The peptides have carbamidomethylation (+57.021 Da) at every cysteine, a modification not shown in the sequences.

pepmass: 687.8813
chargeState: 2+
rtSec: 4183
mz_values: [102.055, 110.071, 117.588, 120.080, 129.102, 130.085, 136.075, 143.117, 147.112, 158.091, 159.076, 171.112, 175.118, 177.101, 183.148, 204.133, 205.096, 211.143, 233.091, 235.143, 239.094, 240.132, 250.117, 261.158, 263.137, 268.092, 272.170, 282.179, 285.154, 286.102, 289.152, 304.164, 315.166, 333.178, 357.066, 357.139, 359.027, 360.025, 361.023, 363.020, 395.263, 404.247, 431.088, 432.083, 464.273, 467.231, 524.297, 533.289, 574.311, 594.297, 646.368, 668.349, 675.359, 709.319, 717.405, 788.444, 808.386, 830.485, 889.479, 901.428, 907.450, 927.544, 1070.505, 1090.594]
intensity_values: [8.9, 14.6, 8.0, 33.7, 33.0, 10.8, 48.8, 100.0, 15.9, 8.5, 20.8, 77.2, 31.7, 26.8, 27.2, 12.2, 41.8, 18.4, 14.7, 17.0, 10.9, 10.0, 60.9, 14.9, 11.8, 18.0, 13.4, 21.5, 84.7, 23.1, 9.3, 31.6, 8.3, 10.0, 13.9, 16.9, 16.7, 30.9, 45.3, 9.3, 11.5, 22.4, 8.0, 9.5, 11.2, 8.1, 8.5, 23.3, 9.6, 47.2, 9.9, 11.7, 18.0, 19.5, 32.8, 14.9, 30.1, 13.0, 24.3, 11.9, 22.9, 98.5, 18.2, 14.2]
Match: GINYPIALEGSLK
ID confidence: very strong
Close rivals: none in contention
Modified residues: none
Elemental formula: C63H103N15O19
Theoretical neutral mass: 1373.7555 Da
Precursor mass error: -5.4 ppm
Matched intensity: 42%
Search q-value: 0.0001
Taxon: Nitrospira moscoviensis
Measured neutral mass: 1373.748 Da
Marked peaks: immonium E 102.055, y1-18 129.102, y1-17 130.085, immonium Y 136.075, a2 143.117, y1 147.112, b2 171.112, internal PIA 282.179, b3 285.154, internal PIAL 395.263, y4 404.247, y9^2 464.273, y5 533.289, y6 646.368, y7 717.405, y8 830.485, y9 927.544, y10 1090.594
Probably co-isolated: GFVYVVDSANFR (2+, m/z 687.34): y1 175.118, b2 205.096, b3 304.164, y5 594.297, y6 709.319, y7 808.386, y8 907.450

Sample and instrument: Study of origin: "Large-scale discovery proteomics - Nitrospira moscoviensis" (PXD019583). Sample species: Nitrospira moscoviensis. Experimental condition: run type: fraction series; strain: M-1; genome: NZ_CP011801.1; material: cells; medium: NOB mineral salts medium with nitrite; setting: membrane bioreactor, steady state; extract: soluble protein fraction, high pH reversed-phase fractionated; fraction: high pH fraction 4. The digesting enzyme was trypsin. MS instrument: Q Exactive.